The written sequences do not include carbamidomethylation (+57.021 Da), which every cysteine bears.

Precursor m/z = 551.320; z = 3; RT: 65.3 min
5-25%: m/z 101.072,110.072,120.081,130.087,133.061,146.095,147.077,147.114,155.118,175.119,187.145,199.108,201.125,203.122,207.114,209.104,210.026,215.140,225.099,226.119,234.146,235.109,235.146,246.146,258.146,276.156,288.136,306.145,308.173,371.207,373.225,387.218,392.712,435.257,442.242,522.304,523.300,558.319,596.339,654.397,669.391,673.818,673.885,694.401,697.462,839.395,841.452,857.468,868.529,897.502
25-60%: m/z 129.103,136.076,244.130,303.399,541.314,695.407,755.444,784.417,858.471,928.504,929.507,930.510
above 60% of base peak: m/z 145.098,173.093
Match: VMRPGKDITLVAHSK 99%
PTMs: none | Calculated mass: 1650.9239 Da | Cleavages seen: 10 of 14 | Organism: Drosophila melanogaster | Observed mass: 1650.938 Da | Residues the ladder does not order: V1-R3, P4-K6
Identified fragments: 147.114 [y1]; 234.146 [y2]; 371.207 [y3]; 442.242 [y4]; 541.314 [y5]; 654.397 [y6]; 755.444 [y7]; 868.529 [y8]; 387.218 [b3]; 669.391 [b6]; 784.417 [b7]; 392.712 [b7++]; 897.502 [b8]; 129.103 [y1-H2O]; 130.087 [y1-NH3]; 523.300 [y5-H2O]; 203.122 [a2]; 308.173 [int VAH]; 110.072 [immonium H]

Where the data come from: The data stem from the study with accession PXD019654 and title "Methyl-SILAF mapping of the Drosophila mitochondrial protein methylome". This one is from Drosophila melanogaster. Proteolytic enzyme: trypsin. The fragmentation method was HCD.